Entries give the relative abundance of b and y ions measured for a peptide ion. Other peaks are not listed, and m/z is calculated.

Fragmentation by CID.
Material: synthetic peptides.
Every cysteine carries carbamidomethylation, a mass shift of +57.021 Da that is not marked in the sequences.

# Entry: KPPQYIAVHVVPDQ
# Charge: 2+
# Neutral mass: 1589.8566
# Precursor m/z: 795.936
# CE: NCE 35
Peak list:
(226.155, 1%) <b2+>
(262.103, 1%) <y2+>
(323.208, 1%) <b3+>
(359.156, 37%) <y3+>
(397.214, 1%) <y7++>
(399.729, 1%) <b7++>
(432.732, 1%) <y8++>
(449.263, 1%) <b8++>
(451.266, 1%) <b4+>
(458.225, 9%) <y4+>
(489.274, 1%) <y9++>
(517.793, 14%) <b9++>
(557.293, 1%) <y5+>
(567.327, 26%) <b10++>
(614.330, 1%) <b5+>
(616.861, 34%) <b11++>
(634.835, 1%) <y11++>
(665.388, 3%) <b12++>
(683.362, 1%) <y12++>
(694.352, 7%) <y6+>
(722.901, 13%) <b13++>
(727.414, 3%) <b6+>
(731.888, 17%) <y13++>
(798.451, 1%) <b7+>
(864.457, 2%) <y8+>
(897.519, 12%) <b8+>
(977.541, 1%) <y9+>
(1034.578, 7%) <b9+>
(1133.647, 20%) <b10+>
(1140.605, 1%) <y10+>
(1232.715, 100%) <b11+>
(1268.663, 1%) <y11+>
(1329.768, 1%) <b12+>
(1365.716, 5%) <y12+>
(1444.795, 1%) <b13+>
(1462.769, 1%) <y13+>
END

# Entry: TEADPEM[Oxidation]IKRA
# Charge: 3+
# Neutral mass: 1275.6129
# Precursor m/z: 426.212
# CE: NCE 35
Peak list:
(231.098, 17%) <b2+>
(246.156, 1%) <y2+>
(302.135, 1%) <b3+>
(317.689, 1%) <y5++>
(374.251, 1%) <y3+>
(382.210, 1%) <y6++>
(417.162, 5%) <b4+>
(430.737, 12%) <y7++>
(487.335, 1%) <y4+>
(488.250, 9%) <y8++>
(523.769, 100%) <y9++>
(588.290, 4%) <y10++>
(634.370, 1%) <y5+>
(643.257, 1%) <b6+>
(763.413, 1%) <y6+>
(790.292, 1%) <b7+>
(860.466, 1%) <y7+>
END

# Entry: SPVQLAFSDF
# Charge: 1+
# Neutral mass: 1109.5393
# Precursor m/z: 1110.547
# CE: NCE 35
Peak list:
(368.145, 1%) <y3+>
(412.219, 12%) <b4+>
(515.214, 4%) <y4+>
(525.303, 32%) <b5+>
(586.251, 2%) <y5+>
(596.340, 62%) <b6+>
(699.335, 13%) <y6+>
(743.409, 83%) <b7+>
(827.393, 19%) <y7+>
(830.441, 31%) <b8+>
(926.462, 4%) <y8+>
(945.468, 100%) <b9+>
(1023.515, 1%) <y9+>
END

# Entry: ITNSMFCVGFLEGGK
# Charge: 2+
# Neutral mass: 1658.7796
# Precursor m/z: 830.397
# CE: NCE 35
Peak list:
(261.156, 6%) <y3+>
(329.182, 1%) <b3+>
(354.190, 1%) <y7++>
(390.198, 10%) <y4+>
(416.214, 6%) <b4+>
(483.739, 1%) <y9++>
(503.282, 15%) <y5+>
(547.254, 10%) <b5+>
(557.273, 1%) <y10++>
(622.794, 4%) <y11++>
(650.351, 14%) <y6+>
(666.310, 2%) <y12++>
(694.323, 8%) <b6+>
(707.372, 76%) <y7+>
(723.331, 14%) <y13++>
(773.855, 11%) <y14++>
(806.441, 23%) <y8+>
(854.354, 3%) <b7+>
(953.422, 11%) <b8+>
(966.471, 52%) <y9+>
(1010.443, 5%) <b9+>
(1113.540, 100%) <y10+>
(1157.512, 6%) <b10+>
(1244.580, 17%) <y11+>
(1270.596, 7%) <b11+>
(1331.612, 11%) <y12+>
(1399.638, 9%) <b12+>
(1445.655, 7%) <y13+>
(1456.660, 2%) <b13+>
(1513.681, 1%) <b14+>
(1546.703, 1%) <y14+>
END

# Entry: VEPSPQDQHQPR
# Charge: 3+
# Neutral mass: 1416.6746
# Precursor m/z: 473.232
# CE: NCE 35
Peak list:
(175.119, 1%) <y1+>
(229.118, 15%) <b2+>
(269.148, 1%) <y4++>
(272.172, 1%) <y2+>
(326.171, 1%) <b3+>
(333.178, 1%) <y5++>
(390.691, 1%) <y6++>
(400.230, 1%) <y3+>
(413.203, 1%) <b4+>
(454.720, 1%) <y7++>
(503.247, 1%) <y8++>
(509.733, 1%) <b9++>
(510.256, 1%) <b5+>
(537.289, 1%) <y4+>
(546.763, 1%) <y9++>
(573.762, 1%) <b10++>
(595.289, 100%) <y10++>
(638.314, 1%) <b6+>
(659.810, 1%) <y11++>
(665.348, 1%) <y5+>
(753.341, 1%) <b7+>
(780.375, 1%) <y6+>
(881.400, 1%) <b8+>
(1092.518, 1%) <y9+>
END

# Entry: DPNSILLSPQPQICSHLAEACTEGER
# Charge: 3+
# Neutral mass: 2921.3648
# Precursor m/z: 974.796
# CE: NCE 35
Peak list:
(296.140, 1%) <y5++>
(304.162, 1%) <y2+>
(327.130, 1%) <b3+>
(361.183, 1%) <y3+>
(376.156, 1%) <y6++>
(411.674, 1%) <y7++>
(414.162, 1%) <b4+>
(490.226, 1%) <y4+>
(527.246, 4%) <b5+>
(568.256, 1%) <y10++>
(591.273, 1%) <y5+>
(640.330, 15%) <b6+>
(680.302, 1%) <y12++>
(751.304, 2%) <y6+>
(753.414, 22%) <b7+>
(760.317, 4%) <y13++>
(816.859, 2%) <y14++>
(822.341, 7%) <y7+>
(840.446, 24%) <b8+>
(894.441, 2%) <b16++>
(929.415, 15%) <y16++>
(937.499, 2%) <b9+>
(951.384, 4%) <y8+>
(986.501, 1%) <b18++>
(993.444, 1%) <y17++>
(1022.421, 3%) <y9+>
(1041.970, 100%) <y18++>
(1051.023, 1%) <b19++>
(1065.557, 2%) <b10+>
(1085.486, 96%) <y19++>
(1086.541, 9%) <b20++>
(1135.505, 1%) <y10+>
(1142.028, 53%) <y20++>
(1162.610, 1%) <b11+>
(1255.112, 10%) <y22++>
(1272.564, 2%) <y11+>
(1290.669, 1%) <b12+>
(1298.628, 7%) <y23++>
(1310.113, 1%) <b24++>
(1355.650, 2%) <y24++>
(1359.596, 1%) <y12+>
(1374.634, 1%) <b25++>
(1403.753, 1%) <b13+>
(1404.176, 1%) <y25++>
(1519.626, 1%) <y13+>
(1563.784, 1%) <b14+>
(1632.710, 1%) <y14+>
(1650.816, 1%) <b15+>
(1760.769, 1%) <y15+>
(1787.875, 1%) <b16+>
END